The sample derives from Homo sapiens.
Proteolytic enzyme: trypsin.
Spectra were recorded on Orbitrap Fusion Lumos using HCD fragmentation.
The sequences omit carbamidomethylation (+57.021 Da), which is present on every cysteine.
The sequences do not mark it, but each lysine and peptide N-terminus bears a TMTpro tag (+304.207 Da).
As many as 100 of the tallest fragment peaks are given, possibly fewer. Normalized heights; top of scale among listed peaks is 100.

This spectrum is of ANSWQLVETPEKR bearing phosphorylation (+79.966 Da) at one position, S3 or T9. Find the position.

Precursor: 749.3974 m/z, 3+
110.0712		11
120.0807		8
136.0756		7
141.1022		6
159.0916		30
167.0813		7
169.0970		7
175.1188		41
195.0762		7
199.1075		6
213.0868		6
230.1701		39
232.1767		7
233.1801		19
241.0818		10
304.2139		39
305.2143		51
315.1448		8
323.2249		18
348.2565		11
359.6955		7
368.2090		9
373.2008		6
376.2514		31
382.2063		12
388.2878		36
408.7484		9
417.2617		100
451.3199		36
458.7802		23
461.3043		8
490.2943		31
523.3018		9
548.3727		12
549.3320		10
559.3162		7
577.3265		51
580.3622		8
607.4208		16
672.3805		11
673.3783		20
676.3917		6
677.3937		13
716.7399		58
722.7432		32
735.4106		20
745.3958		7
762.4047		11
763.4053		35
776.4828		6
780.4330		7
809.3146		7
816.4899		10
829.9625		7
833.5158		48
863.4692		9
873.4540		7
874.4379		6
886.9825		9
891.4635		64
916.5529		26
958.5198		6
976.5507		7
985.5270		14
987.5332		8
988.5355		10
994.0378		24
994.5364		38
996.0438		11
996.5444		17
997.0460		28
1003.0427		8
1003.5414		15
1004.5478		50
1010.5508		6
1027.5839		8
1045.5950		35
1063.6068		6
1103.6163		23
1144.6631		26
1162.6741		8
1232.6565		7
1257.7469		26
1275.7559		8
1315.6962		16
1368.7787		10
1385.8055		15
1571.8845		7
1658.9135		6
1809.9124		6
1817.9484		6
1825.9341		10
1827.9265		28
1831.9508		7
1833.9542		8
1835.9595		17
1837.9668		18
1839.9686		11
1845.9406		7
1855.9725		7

T9, not S3, is consistent with b3+ at 577.3265, b5+ at 891.4635 and b6+ at 1004.5478. Result: site T9, ANSWQLVET(+79.97)PEKR.

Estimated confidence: 0.99
Peaks accounted for:
y1+ 175.1188
y2+ 607.4208
y2++ 304.2139
y4+ 833.5158
y4++ 417.2617
b1+ 376.2514
b2+ 490.2943
b3+ 577.3265
b4+ 763.4053
b5+ 891.4635
b6+ 1004.5478
b7+ 1103.6163
b8+ 1232.6565
y4-NH3+ 816.4899
y4-NH3++ 408.7484
y5-H3PO4+ 916.5529
y5-H3PO4++ 458.7802
y6-H3PO4+ 1045.5950
y6-H3PO4++ 523.3018
y7-H3PO4+ 1144.6631
y8-H3PO4+ 1257.7469
y9-H3PO4+ 1385.8055
y10-H3PO4+ 1571.8845
y11-H3PO4+ 1658.9135
y11-H3PO4++ 829.9625
y12-H3PO4++ 886.9825
b3-H2O+ 559.3162
b4-H2O+ 745.3958
b5-H2O+ 873.4540
b5-NH3+ 874.4379
b9-H3PO4+ 1315.6962
a1+ 348.2565
a3+ 549.3320
a4+ 735.4106
a5+ 863.4692
a6+ 976.5507
precursor-H3PO4+++ 716.7399
int. WQ 315.1448
immonium W 159.0916
whole tag 305.2143